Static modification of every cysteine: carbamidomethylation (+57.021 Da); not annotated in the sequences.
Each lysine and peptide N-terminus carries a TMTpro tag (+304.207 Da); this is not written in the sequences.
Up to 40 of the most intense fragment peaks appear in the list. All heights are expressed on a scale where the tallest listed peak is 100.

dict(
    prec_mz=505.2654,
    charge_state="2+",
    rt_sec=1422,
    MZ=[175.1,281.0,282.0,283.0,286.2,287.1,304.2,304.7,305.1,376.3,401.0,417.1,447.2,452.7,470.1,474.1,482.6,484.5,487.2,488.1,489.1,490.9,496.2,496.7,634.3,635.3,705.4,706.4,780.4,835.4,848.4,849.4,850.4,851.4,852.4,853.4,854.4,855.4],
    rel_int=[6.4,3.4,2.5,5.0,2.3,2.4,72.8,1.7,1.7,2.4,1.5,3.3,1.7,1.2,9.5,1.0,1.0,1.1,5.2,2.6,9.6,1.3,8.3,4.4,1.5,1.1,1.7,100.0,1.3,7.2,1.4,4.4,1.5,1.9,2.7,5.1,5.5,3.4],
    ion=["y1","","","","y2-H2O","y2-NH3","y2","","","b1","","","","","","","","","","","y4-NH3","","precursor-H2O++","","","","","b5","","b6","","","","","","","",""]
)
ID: AAGSDER
Estimated confidence: 90%
PTMs: only the fixed ones | Elemental formula: C34[13C]7H69N11[15N]2O16 | Error: +0.2 ppm | Intensity explained: 73% | Cleavages seen: 3 of 6 | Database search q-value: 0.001 | Order not fixed by the main ion series: A2-D5

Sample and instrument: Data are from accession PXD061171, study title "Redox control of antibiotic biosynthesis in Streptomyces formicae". Sample source (organism): Streptomyces formicae. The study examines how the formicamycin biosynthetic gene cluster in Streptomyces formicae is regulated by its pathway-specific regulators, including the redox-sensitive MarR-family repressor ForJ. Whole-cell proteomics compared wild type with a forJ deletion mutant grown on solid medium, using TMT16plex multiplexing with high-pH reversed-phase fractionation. Experimental condition: material: whole-cell biomass; medium: SFM agar; time: 5 days growth. Proteins were cut into peptides with trypsin. Data were collected with CID fragmentation on Orbitrap Eclipse. The fragment scans are low resolution (about ±0.5 m/z).